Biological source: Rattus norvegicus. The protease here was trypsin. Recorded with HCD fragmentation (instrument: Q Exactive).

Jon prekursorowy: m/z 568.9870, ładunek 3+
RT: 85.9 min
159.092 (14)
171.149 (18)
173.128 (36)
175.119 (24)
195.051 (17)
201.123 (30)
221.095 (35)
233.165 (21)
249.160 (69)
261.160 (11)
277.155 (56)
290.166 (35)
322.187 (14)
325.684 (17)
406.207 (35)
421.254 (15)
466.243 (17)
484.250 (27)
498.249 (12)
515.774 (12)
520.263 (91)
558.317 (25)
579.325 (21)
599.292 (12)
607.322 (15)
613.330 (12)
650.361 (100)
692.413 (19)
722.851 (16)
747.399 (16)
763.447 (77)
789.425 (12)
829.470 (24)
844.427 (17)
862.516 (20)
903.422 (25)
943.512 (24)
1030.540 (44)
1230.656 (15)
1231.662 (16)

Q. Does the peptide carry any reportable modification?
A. Modifications to report: none.

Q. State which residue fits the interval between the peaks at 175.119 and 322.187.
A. A gap of 147.068 fits phenylalanine (F), residue mass 147.068.

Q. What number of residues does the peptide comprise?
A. 15 residues in total.

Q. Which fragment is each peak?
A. 175.119 is y1, 249.160 is a2, 277.155 is b2, 322.187 is y2, 421.254 is y3, 515.774 is y9^2, 558.317 is y4, 607.322 is y11-NH3^2, 829.470 is y7, 943.512 is y8, 1030.540 is y9, 1230.656 is y11, 1231.662 is y11 iso1

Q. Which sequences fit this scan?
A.
#1 YLVVSLSNGTIHVFR [near certain, 99%]